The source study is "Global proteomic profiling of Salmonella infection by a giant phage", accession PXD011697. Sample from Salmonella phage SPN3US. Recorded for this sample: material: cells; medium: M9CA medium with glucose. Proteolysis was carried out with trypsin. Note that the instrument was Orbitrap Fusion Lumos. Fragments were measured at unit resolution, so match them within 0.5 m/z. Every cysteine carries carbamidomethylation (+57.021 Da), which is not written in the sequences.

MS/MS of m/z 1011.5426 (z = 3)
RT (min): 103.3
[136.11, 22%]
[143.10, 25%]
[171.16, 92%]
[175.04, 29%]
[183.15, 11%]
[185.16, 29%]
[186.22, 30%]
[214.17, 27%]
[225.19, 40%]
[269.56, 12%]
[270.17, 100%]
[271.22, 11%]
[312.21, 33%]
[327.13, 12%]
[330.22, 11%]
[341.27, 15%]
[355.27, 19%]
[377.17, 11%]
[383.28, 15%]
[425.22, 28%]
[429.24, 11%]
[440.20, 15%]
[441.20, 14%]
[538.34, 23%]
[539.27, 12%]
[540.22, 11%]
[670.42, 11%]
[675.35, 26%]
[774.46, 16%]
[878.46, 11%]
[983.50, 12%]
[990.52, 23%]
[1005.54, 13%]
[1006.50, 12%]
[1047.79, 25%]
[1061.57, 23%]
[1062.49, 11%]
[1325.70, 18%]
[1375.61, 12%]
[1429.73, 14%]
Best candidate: VAVIGGGNTAVEEALYLSNIASEVHLIHR
How sure: 99%
PTMs: none; Molecular formula: C134H218N38O42; Calculated mass: 3031.6091 Da; Error: -1.0 ppm; Matched intensity: 67%; Cleavages seen: 15 of 28; Order not shown by the fragments: V1-A2, G6-V11, E13-L17, S18-I20, S22-E23
Labelled peaks:
m/z 270.17: b3
m/z 171.16: b2
m/z 312.21: y2
m/z 175.04: y1
m/z 425.22: y3
m/z 675.35: y5
m/z 143.10: a2
m/z 1047.79: y18^2+
m/z 538.34: y4
m/z 1061.57: y9
m/z 990.52: y8
m/z 136.11: immonium Y
m/z 355.27: a4
m/z 1325.70: y25^2+
m/z 774.46: y6
m/z 440.20: b5
m/z 383.28: b4
m/z 1429.73: b28^2+
m/z 1005.54: parent-H2O^3+
m/z 1375.61: y12
m/z 983.50: y17^2+
m/z 1062.49: y9 M+1